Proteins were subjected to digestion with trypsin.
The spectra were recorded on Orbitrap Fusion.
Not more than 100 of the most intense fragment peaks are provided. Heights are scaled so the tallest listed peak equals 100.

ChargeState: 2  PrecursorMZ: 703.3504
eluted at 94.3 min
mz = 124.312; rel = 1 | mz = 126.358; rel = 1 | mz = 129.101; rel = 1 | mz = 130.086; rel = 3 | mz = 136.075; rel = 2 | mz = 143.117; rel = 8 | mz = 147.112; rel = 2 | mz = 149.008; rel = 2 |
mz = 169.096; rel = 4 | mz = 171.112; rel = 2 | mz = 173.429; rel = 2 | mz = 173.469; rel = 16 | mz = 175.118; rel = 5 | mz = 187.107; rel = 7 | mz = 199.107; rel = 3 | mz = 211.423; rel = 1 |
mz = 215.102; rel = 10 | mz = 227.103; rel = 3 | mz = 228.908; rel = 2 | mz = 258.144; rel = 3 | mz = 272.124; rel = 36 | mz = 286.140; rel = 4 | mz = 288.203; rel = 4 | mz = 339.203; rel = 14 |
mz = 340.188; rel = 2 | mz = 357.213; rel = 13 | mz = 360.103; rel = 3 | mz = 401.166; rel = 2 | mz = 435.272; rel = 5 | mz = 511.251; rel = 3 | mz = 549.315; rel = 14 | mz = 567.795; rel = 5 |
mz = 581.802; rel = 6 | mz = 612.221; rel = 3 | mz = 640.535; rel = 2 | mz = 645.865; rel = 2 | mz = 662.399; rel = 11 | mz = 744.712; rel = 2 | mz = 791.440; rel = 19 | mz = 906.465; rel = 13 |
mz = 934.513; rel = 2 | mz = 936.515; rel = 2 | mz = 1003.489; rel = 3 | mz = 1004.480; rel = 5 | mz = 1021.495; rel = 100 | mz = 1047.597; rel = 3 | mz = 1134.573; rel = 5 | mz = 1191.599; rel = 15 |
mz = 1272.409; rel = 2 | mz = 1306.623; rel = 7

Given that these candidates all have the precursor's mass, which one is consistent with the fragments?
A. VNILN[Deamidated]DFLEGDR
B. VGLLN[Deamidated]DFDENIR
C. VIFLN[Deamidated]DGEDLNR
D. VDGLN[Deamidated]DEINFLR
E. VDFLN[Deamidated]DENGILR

VDGLN[Deamidated]DEINFLR, candidate D. b and y ions with a match: 2 for A, 3 for B, 2 for C, 15 for D and 5 for E.

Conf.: 99%
Fragment assignments: 175.118 y1; 288.203 y2; 435.272 y3; 549.315 y4; 662.399 y5; 791.440 y6; 906.465 y7; 1021.495 y8; 511.251 y8(2+); 1134.573 y9; 567.795 y9(2+); 1191.599 y10; 1306.623 y11; 215.102 b2; 272.124 b3; 1003.489 y8-H2O; 1004.480 y8-NH3; 187.107 a2; 143.117 internal GL-CO; 171.112 internal GL; 286.140 internal DGL; 360.103 internal N[Deamidated]DE; 401.166 internal DGLN[Deamidated]